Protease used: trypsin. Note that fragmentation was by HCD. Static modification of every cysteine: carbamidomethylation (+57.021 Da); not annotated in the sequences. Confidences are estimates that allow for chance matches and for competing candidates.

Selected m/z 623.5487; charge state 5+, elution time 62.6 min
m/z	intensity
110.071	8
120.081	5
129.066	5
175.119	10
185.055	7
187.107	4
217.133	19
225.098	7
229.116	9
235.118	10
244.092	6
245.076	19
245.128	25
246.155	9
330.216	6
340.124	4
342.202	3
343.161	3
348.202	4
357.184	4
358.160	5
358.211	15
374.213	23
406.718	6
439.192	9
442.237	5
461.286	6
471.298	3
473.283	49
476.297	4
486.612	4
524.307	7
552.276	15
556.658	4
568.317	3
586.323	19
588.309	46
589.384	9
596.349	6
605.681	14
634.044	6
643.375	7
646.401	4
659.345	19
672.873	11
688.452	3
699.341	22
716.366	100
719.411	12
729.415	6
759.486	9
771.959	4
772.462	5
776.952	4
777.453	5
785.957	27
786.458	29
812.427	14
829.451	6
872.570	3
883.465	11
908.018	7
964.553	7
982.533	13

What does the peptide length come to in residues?
Its length is 28 residues.

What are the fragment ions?
175.119 -> y1+; 246.155 -> y2+; 374.213 -> y3+; 473.283 -> y4+; 588.309 -> y5+; 659.345 -> y6+; 716.366 -> y7+; 829.451 -> y8+; 225.098 -> b2+; 340.124 -> b3+; 439.192 -> b4+; 552.276 -> b5+; 699.341 -> b6+; 812.427 -> b7+; 406.718 -> b7++; 883.465 -> b8+; 442.237 -> b8++; 982.533 -> b9+; 672.873 -> b12++; 729.415 -> b13++; 486.612 -> b13+++; 785.957 -> b14++; 524.307 -> b14+++; 556.658 -> b15+++; 908.018 -> b16++; 605.681 -> b16+++; 964.553 -> b17++; 643.375 -> b17+++; 719.411 -> b19+++; 357.184 -> y3-NH3+; 776.952 -> b14-H2O++; 129.066 -> GA internal; 217.133 -> PF-CO internal; 229.116 -> LD internal; 235.118 -> PH internal; 244.092 -> GAD internal; 245.076 -> DE internal; 245.128 -> PF internal; 342.202 -> ILD internal; 343.161 -> DVQ internal; 348.202 -> PHI internal; 358.160 -> LDE internal; 358.211 -> IPF internal; 461.286 -> PHII internal; 471.298 -> IIPF internal; 476.297 -> KPHI internal; 586.323 -> PFILD internal; 110.071 -> immonium H; 120.081 -> immonium F; 777.453 -> b14-H2O++ M+1; 786.458 -> b14++ M+1

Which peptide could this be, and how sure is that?
HSDVLFLAVKPHIIPFILDEIGADVQAR
Probability: 99%
Close rivals: n/a